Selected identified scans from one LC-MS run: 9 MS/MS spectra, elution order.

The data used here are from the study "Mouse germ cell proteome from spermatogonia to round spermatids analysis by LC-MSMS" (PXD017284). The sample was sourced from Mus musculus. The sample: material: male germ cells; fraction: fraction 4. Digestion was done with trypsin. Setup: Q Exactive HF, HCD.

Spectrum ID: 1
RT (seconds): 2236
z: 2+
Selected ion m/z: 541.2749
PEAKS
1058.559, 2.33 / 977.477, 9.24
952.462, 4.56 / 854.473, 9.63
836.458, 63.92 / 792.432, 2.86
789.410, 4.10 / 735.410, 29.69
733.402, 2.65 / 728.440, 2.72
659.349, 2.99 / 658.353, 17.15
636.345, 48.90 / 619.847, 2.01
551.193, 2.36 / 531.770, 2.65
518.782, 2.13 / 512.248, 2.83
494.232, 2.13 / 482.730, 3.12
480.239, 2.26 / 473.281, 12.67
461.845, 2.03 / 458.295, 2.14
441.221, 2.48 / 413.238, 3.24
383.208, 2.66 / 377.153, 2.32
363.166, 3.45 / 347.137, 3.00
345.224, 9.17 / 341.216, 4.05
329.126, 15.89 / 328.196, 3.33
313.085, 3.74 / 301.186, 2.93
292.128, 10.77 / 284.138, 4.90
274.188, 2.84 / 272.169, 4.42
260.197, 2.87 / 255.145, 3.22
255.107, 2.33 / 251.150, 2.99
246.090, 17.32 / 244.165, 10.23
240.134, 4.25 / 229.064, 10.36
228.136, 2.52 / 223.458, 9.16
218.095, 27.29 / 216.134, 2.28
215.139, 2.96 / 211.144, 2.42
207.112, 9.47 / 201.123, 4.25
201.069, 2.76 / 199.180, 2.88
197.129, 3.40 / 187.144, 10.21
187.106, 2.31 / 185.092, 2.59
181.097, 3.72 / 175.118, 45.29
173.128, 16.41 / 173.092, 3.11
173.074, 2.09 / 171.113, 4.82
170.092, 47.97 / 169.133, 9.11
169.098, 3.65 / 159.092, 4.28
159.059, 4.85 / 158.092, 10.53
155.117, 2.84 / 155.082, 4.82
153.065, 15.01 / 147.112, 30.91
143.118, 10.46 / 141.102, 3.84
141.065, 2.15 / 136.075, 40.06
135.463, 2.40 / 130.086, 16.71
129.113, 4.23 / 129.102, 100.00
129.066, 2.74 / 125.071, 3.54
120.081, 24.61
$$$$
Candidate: NMTVYQAVR (secure)
What each peak is: [(129.113, "R immonium"), (136.075, "Y immonium"), (158.092, "y1-17"), (175.118, "y1"), (218.095, "a2"), (229.064, "b2-17"), (246.090, "b2"), (274.188, "y2"), (328.196, "y3-17"), (329.126, "b3-18"), (345.224, "y3"), (347.137, "b3"), (363.166, "internal-YQA"), (473.281, "y4"), (636.345, "y5"), (735.410, "y6"), (836.458, "y7")]

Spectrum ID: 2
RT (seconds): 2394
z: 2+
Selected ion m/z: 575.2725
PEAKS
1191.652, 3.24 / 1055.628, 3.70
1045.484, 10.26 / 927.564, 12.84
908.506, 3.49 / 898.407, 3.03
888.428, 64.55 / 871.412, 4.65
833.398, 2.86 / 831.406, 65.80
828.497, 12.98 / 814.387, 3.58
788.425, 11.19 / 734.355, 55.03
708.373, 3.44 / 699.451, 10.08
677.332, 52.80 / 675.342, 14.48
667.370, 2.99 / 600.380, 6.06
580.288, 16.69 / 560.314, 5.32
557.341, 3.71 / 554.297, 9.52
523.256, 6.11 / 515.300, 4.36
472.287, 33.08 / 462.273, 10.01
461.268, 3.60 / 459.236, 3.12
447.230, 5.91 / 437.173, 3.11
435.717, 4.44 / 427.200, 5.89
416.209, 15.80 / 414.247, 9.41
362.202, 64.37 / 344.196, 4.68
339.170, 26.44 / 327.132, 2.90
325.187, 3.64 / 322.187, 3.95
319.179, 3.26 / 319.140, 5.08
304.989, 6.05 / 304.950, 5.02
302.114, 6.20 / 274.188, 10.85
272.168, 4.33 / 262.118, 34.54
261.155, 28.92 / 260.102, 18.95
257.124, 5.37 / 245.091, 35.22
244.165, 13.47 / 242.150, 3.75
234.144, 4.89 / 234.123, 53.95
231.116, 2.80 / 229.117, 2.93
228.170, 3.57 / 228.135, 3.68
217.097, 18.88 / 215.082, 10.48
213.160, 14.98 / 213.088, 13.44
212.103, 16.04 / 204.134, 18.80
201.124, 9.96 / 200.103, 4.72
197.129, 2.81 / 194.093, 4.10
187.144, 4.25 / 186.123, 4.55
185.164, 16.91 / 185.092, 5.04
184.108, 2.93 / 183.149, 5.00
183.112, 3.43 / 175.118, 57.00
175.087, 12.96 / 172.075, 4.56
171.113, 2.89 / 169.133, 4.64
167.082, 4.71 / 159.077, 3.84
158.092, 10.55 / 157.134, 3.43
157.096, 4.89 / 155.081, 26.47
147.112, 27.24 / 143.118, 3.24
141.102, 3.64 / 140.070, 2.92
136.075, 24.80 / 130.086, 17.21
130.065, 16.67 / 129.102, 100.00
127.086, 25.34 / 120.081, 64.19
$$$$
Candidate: NFGPGPGSNFR (secure)
What each peak is: [(120.081, "F immonium"), (127.086, "internal-GP-28"), (155.081, "internal-GP"), (158.092, "y1-17"), (175.118, "y1"), (212.103, "internal-GPG"), (234.123, "a2"), (245.091, "b2-17"), (262.118, "b2"), (302.114, "b3-17"), (319.140, "b3"), (322.187, "y2"), (339.170, "y6(2+)"), (416.209, "y8(2+)"), (435.717, "y9-18(2+)"), (523.256, "y4"), (580.288, "y5"), (677.332, "y6"), (734.355, "y7"), (814.387, "y8-17"), (831.406, "y8"), (871.412, "y9-17"), (888.428, "y9")]

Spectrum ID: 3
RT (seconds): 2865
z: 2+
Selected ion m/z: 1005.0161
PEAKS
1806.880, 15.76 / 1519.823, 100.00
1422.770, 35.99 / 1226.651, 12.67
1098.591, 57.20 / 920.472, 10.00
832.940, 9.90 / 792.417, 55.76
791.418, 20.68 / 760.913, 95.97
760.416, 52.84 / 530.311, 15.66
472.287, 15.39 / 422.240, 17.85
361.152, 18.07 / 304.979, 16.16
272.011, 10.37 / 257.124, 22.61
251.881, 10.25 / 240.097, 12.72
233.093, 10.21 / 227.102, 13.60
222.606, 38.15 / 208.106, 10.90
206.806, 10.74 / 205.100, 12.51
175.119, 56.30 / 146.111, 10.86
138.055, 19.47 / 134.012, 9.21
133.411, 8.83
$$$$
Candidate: TMQQPPVQPLNSSQPSLR as its M+1 isotope (probable)
What each peak is: [(175.119, "y1"), (205.100, "a2"), (233.093, "b2"), (257.124, "internal-QQ"), (361.152, "b3"), (422.240, "internal-QPPV"), (472.287, "y4"), (760.416, "y14(2+)"), (760.913, "y14(2+) iso1"), (1098.591, "y10"), (1226.651, "y11"), (1422.770, "y13"), (1519.823, "y14")]

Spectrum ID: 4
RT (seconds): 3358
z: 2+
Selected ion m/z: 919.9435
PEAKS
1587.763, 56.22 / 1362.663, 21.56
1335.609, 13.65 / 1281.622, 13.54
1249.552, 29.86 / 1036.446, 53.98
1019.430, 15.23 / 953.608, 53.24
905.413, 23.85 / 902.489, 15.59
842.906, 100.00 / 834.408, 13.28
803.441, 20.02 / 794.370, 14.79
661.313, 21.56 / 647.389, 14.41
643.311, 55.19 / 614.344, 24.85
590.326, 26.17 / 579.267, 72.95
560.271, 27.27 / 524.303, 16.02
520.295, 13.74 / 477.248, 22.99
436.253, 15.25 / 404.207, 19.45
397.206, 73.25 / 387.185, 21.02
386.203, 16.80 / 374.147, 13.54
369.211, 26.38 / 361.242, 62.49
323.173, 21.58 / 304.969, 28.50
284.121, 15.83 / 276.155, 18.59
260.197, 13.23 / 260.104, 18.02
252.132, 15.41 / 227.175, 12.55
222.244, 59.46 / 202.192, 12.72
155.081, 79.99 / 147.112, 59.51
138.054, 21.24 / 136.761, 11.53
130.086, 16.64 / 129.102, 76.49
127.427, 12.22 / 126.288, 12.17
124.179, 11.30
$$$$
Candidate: PGPPQLNVMNQMQQEK (secure)
What each peak is: [(129.102, "y1-18"), (130.086, "y1-17"), (147.112, "y1"), (155.081, "b2"), (252.132, "b3"), (260.104, "internal-QM"), (276.155, "y2"), (374.147, "internal-MNQ"), (386.203, "y3-18"), (387.185, "y3-17"), (404.207, "y3"), (436.253, "internal-PPQL"), (477.248, "b5"), (590.326, "b6"), (794.370, "y13(2+)"), (803.441, "b8"), (834.408, "y14-17(2+)"), (842.906, "y14(2+)"), (905.413, "y7"), (1019.430, "y8-17"), (1036.446, "y8"), (1249.552, "y10"), (1362.663, "y11"), (1587.763, "y13")]

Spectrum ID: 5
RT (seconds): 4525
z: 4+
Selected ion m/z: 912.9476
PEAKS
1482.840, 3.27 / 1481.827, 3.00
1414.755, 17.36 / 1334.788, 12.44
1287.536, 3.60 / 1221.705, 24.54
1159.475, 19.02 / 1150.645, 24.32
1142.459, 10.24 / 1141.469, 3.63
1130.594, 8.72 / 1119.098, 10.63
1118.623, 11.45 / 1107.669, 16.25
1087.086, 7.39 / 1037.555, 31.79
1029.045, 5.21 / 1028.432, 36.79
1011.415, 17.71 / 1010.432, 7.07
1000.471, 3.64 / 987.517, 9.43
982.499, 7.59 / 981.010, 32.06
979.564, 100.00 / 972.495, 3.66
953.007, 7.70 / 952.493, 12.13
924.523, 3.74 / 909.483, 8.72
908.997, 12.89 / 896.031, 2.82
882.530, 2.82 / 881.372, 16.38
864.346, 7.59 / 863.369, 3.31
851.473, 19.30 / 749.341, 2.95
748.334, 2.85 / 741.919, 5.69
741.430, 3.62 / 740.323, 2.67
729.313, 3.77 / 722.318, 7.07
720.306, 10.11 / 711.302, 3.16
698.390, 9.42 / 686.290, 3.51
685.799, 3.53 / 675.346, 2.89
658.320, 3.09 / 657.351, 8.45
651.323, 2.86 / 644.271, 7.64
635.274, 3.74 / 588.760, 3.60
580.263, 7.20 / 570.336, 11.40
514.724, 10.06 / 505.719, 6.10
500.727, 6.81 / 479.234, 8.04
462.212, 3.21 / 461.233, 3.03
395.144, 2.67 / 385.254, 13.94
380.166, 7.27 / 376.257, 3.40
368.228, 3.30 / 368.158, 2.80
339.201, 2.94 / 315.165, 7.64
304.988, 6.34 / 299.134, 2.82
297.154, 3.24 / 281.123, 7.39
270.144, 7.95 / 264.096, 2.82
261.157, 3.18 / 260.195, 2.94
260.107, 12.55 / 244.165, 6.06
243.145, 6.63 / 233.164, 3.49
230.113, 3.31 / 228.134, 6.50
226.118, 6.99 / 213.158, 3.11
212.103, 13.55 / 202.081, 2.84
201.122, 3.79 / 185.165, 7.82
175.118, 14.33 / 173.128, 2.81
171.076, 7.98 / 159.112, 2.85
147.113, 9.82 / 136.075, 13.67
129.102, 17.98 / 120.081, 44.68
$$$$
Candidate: QNHVTADDFMQTSVIGSN(+0.98)GYFLNKPALQGQPLR as its M+1 isotope (probable)
What each peak is: [(120.081, "F immonium"), (136.075, "Y immonium"), (173.128, "internal-VT-28"), (175.118, "y1"), (185.165, "internal-VI-28"), (201.122, "internal-VT"), (212.103, "internal-QT-18"), (213.158, "internal-VI"), (226.118, "internal-QP"), (228.134, "internal-LN"), (230.113, "internal-QT"), (233.164, "internal-FL-28"), (243.145, "internal-NK"), (260.107, "internal-MQ"), (261.157, "internal-FL"), (339.201, "internal-QPL"), (368.158, "internal-GYF"), (368.228, "y3-17"), (380.166, "b3"), (385.254, "y3"), (462.212, "b4-17"), (479.234, "b4"), (505.719, "b9-18(2+)"), (514.724, "b9(2+)"), (570.336, "y5"), (635.274, "b11-18(2+)"), (644.271, "b11(2+)"), (651.323, "b6"), (685.799, "b12-18(2+)"), (686.290, "b12-17(2+)"), (698.390, "y6"), (729.313, "b13-18(2+)"), (741.430, "y13(2+)"), (748.334, "b7-18"), (749.341, "b7-18 iso1"), (851.473, "y15(2+)"), (863.369, "b8-18"), (864.346, "b8-17"), (881.372, "b8"), (908.997, "y16(2+)"), (952.493, "y17(2+)"), (972.495, "y18-17(2+)"), (979.564, "y9"), (981.010, "y18(2+)"), (1010.432, "b9-18"), (1011.415, "b9-17"), (1028.432, "b9"), (1029.045, "y19-17(2+)"), (1037.555, "y19(2+)"), (1087.086, "y20(2+)"), (1107.669, "y10"), (1130.594, "y21(2+)"), (1141.469, "b10-18"), (1142.459, "b10-17"), (1159.475, "b10"), (1221.705, "y11"), (1287.536, "b11"), (1334.788, "y12")]

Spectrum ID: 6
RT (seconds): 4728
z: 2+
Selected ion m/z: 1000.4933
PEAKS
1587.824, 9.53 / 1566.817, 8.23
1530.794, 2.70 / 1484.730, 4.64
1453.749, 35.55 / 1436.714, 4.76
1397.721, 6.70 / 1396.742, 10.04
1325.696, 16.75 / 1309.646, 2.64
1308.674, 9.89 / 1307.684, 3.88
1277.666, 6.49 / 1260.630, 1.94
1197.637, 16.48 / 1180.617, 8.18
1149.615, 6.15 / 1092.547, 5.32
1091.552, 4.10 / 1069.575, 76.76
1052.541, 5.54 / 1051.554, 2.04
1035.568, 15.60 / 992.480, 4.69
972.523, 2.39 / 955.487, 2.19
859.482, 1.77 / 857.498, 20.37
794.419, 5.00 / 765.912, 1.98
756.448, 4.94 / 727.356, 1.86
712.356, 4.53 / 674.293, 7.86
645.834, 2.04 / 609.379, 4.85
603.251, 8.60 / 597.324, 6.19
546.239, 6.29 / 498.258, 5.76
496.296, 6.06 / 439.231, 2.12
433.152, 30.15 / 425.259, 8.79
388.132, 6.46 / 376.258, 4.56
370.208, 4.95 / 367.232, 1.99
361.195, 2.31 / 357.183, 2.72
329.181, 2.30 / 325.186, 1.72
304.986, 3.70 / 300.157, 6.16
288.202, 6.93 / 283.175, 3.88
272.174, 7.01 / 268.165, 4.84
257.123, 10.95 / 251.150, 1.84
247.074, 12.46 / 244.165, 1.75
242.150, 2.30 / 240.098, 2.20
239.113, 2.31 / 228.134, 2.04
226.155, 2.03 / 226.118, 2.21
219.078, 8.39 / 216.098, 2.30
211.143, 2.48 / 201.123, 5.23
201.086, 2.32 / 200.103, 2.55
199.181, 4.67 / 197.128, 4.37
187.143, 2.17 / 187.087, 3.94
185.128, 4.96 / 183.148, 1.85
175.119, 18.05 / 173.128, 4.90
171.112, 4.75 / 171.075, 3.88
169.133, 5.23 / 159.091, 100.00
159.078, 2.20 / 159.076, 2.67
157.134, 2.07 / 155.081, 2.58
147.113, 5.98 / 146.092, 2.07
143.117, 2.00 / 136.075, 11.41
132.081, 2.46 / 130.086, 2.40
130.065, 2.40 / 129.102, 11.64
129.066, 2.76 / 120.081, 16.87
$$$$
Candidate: DMWLGAQQPDTFLAHIR as its M+1 isotope (secure)
What each peak is: [(120.081, "F immonium"), (129.066, "internal-GA"), (143.117, "internal-LG-28"), (157.134, "internal-LA-28"), (159.091, "W immonium"), (171.112, "internal-LG"), (175.119, "y1"), (185.128, "internal-LA"), (200.103, "internal-AQ"), (219.078, "a2"), (226.118, "internal-QP"), (242.150, "internal-LGA"), (247.074, "b2"), (251.150, "internal-HI"), (257.123, "internal-QQ"), (288.202, "y2"), (370.208, "internal-LGAQ"), (425.259, "y3"), (433.152, "b3"), (496.296, "y4"), (546.239, "b4"), (603.251, "b5"), (609.379, "y5"), (674.293, "b6"), (756.448, "y6"), (857.498, "y7"), (955.487, "y8-17"), (972.523, "y8"), (1051.554, "y9-18"), (1052.541, "y9-17"), (1069.575, "y9"), (1180.617, "y10-17"), (1197.637, "y10"), (1307.684, "y11-18"), (1308.674, "y11-17"), (1325.696, "y11"), (1396.742, "y12"), (1436.714, "y13-17"), (1453.749, "y13"), (1566.817, "y14")]

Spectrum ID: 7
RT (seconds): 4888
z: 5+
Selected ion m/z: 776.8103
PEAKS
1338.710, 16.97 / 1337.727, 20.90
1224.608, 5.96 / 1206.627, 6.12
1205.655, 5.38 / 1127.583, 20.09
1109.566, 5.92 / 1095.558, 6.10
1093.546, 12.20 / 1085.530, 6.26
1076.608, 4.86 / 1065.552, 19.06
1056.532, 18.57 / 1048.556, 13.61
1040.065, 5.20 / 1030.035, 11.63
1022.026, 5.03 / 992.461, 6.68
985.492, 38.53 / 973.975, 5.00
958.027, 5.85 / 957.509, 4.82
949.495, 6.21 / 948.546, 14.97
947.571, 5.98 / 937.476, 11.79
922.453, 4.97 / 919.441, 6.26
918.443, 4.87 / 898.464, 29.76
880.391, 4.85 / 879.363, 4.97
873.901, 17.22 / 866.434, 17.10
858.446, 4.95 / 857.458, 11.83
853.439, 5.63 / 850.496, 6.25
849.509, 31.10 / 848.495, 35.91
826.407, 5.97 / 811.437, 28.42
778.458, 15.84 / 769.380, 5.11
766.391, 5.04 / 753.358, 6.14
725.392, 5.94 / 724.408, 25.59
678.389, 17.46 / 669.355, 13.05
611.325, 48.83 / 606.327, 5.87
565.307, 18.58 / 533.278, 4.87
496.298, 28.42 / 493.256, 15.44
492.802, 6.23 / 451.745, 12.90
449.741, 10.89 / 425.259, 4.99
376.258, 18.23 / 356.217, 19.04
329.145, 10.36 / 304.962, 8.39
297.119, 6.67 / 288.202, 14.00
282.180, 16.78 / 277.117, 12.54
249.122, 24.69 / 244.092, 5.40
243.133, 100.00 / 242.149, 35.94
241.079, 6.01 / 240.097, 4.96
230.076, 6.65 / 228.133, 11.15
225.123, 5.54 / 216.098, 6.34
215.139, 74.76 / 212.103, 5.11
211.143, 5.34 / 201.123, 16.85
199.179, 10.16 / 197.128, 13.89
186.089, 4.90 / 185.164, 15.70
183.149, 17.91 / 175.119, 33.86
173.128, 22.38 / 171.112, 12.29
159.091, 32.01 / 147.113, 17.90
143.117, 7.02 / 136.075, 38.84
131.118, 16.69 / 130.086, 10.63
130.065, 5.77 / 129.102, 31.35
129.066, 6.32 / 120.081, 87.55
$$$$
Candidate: LELQWSLEGHQLGVVSVDISHTLPIAASSSLDAHIR as its M+1 isotope (probable)
What each peak is: [(159.091, "W immonium"), (175.119, "y1"), (215.139, "a2"), (225.123, "b2-18"), (243.133, "b2"), (282.180, "internal-PIA"), (288.202, "y2"), (356.217, "b3"), (425.259, "y3"), (449.741, "y8(2+)"), (493.256, "y9(2+)"), (496.298, "y4"), (611.325, "y5"), (669.355, "y13(2+)"), (724.408, "y6"), (811.437, "y7"), (853.439, "b7-17"), (898.464, "y8"), (985.492, "y9"), (1056.532, "b9"), (1095.558, "y21(2+)"), (1109.566, "y11-18"), (1127.583, "y11"), (1206.627, "b22-17(2+)"), (1337.727, "y13")]

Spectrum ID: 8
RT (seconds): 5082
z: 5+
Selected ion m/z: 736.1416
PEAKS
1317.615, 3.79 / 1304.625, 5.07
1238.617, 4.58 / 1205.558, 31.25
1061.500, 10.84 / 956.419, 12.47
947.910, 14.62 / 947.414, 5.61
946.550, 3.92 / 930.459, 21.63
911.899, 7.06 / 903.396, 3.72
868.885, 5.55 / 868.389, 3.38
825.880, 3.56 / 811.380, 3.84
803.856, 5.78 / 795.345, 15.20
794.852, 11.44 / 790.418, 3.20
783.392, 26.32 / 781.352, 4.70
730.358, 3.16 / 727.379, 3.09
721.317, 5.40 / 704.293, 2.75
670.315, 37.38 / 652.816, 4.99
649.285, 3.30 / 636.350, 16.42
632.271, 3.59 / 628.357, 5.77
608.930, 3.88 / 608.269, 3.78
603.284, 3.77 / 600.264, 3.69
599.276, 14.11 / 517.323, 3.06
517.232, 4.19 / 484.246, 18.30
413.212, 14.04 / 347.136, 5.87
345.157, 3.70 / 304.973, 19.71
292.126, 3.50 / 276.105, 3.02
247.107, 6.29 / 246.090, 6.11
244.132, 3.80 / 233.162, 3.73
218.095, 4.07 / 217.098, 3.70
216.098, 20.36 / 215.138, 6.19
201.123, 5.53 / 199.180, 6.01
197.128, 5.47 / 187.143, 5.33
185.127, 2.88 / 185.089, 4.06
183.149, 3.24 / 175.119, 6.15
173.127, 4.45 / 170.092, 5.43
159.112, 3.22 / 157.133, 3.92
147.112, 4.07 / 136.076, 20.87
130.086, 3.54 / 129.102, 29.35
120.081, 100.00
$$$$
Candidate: QYKDKEEEHQSGFFSALTNMVGSMFIADAHEK as its M+2 isotope (probable)
What each peak is: [(120.081, "F immonium"), (129.102, "y1-18"), (130.086, "y1-17"), (136.076, "Y immonium"), (147.112, "y1"), (157.133, "internal-AL-28"), (185.127, "internal-AL"), (187.143, "internal-LT-28"), (197.128, "internal-LT-18"), (215.138, "internal-LT"), (216.098, "internal-QS"), (218.095, "internal-NM-28"), (246.090, "internal-NM"), (292.126, "b2"), (345.157, "internal-NMV"), (347.136, "internal-TNM"), (413.212, "y3"), (484.246, "y4"), (517.232, "b4-18"), (599.276, "y5"), (603.284, "y11(2+)"), (649.285, "b10-18(2+)"), (652.816, "y12(2+)"), (670.315, "y6"), (721.317, "b12-18(2+)"), (783.392, "y7"), (794.852, "b13-18(2+)"), (795.345, "b13-17(2+)"), (803.856, "b13(2+)"), (825.880, "y15(2+)"), (868.389, "b14-18(2+)"), (868.885, "b14-17(2+)"), (911.899, "b15-18(2+)"), (930.459, "y8"), (947.414, "b16-18(2+)"), (947.910, "b16-17(2+)"), (956.419, "b16(2+)"), (1061.500, "y9"), (1205.558, "y11"), (1304.625, "y12")]

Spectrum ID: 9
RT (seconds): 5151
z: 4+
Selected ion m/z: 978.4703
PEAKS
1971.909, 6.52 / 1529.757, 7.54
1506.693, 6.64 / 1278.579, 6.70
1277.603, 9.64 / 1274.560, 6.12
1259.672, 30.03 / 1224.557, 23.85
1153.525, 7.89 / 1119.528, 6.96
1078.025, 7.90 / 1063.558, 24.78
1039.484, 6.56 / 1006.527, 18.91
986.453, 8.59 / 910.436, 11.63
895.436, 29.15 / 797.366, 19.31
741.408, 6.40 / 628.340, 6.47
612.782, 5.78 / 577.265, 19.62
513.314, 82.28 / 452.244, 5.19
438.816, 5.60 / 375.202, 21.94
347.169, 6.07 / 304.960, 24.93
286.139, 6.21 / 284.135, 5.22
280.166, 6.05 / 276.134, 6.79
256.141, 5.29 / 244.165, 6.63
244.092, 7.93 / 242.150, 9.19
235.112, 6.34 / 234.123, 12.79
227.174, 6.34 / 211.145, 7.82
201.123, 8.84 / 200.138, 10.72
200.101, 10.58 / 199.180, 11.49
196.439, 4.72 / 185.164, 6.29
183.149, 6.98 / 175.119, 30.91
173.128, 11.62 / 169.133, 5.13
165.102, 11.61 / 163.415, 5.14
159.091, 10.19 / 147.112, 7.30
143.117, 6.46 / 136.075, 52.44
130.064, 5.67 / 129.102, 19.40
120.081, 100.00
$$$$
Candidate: NLAHTEMLQDAFSLLAYSDPWSC(+57.02)PVGHQLDPIQR as its M+1 isotope (probable)
What each peak is: [(120.081, "F immonium"), (136.075, "Y immonium"), (159.091, "W immonium"), (173.128, "internal-SL-28"), (175.119, "y1"), (183.149, "internal-PI-28"), (199.180, "internal-LL-28"), (200.138, "a2"), (201.123, "internal-SL"), (211.145, "internal-PI"), (227.174, "internal-LL"), (242.150, "internal-LQ"), (244.092, "internal-QD"), (513.314, "y4"), (577.265, "b10(2+)"), (612.782, "b11(2+)"), (628.340, "y5"), (741.408, "y6"), (797.366, "b7"), (895.436, "y15(2+)"), (910.436, "b8"), (1006.527, "y8"), (1063.558, "y9"), (1153.525, "b10"), (1224.557, "b11"), (1259.672, "y11")]